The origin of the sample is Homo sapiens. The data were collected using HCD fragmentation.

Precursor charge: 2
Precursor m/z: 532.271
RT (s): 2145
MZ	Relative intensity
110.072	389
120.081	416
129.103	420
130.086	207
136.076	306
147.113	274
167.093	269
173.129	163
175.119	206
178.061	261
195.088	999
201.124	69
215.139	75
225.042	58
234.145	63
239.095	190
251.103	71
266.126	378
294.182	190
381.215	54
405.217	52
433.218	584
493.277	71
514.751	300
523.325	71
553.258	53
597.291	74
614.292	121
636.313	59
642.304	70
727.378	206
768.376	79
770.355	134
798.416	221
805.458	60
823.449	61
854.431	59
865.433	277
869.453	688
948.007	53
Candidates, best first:
* GHAASFAQFK (very strong)
Mods: none; Intensity explained: 60%; Bond coverage: 7 of 9; Protein: Clathrin heavy chain 1 (CLTC, Q00610); Species: Homo sapiens
Ions assigned: 147.113 is y1, 294.182 is y2, 493.277 is y4, 727.378 is y6, 798.416 is y7, 869.453 is y8, 195.088 is b2, 266.126 is b3, 642.304 is b7, 770.355 is b8, 129.103 is y1-H2O, 130.086 is y1-NH3, 405.217 is y3-NH3, 553.258 is b6-H2O, 167.093 is a2, 110.072 is imm. H, 120.081 is imm. F